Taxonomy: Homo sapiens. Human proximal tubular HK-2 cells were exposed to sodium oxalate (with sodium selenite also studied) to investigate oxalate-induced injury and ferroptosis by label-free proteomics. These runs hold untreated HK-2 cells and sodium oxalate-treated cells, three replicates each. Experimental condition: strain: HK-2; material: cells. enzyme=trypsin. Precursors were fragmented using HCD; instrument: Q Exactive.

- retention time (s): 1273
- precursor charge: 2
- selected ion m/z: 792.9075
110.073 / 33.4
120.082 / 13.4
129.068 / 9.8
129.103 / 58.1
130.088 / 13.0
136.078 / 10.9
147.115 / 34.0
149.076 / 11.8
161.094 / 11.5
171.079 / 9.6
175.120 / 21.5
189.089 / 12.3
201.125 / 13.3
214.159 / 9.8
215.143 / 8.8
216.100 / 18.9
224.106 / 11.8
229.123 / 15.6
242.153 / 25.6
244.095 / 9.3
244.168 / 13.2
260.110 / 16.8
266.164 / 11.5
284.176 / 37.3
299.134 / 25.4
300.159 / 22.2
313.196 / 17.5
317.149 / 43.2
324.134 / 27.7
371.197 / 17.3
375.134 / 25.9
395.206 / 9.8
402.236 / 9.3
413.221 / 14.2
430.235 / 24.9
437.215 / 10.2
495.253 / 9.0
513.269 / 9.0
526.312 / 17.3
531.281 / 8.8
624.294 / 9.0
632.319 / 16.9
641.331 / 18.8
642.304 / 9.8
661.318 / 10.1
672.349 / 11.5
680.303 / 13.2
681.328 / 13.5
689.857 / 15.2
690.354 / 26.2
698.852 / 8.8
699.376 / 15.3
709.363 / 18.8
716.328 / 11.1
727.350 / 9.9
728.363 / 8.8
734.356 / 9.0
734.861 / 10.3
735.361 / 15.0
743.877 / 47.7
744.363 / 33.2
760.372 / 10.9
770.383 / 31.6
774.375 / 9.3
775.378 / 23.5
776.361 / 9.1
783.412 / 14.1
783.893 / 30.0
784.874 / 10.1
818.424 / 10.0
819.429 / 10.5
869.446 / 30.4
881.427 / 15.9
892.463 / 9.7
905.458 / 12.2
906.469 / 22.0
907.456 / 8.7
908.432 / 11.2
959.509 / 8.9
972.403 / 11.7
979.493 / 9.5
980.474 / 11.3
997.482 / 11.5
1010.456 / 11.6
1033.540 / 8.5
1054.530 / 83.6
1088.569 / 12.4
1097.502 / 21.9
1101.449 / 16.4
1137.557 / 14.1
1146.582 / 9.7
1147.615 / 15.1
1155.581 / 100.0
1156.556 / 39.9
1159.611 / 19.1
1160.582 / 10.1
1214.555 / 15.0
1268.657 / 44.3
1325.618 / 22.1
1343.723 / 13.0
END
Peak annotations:
  110.073 imm. H
  129.103 y1-H2O
  130.088 y1-NH3
  147.115 y1
  161.094 a2
  171.079 b2-H2O
  189.089 b2
  266.164 y2-H2O
  284.176 y2
  299.134 b3-H2O
  317.149 b3
  395.206 y3-H2O
  402.236 a4
  413.221 y3
  430.235 b4
  513.269 b5-H2O
  526.312 y4
  531.281 b5
  641.331 y5
  689.857 y12-H2O(2+)
  690.354 y12-NH3(2+)
  770.383 y6
  783.893 p-H2O(2+)
  869.446 y7
  979.493 y8-H2O
  980.474 y8-NH3
  1054.530 y9
  1137.557 y10-H2O
  1155.581 y10
  1268.657 y11
Best match: TSQLTGQVEDLEHK (0.99)
PTMs: none | Elemental formula: C66H109N19O26 | Monoisotopic mass: 1583.7791 Da | Precursor error: +13.5 ppm | Share of listed intensity explained: 44% | Bonds covered: 11 of 13 | From protein: Centromere protein F (CENPF, P49454) | Protein positions: 725-738 | Taxon: Homo sapiens | Observed mass: 1583.800 Da | Order taken from the database: T1-S2, G6-Q7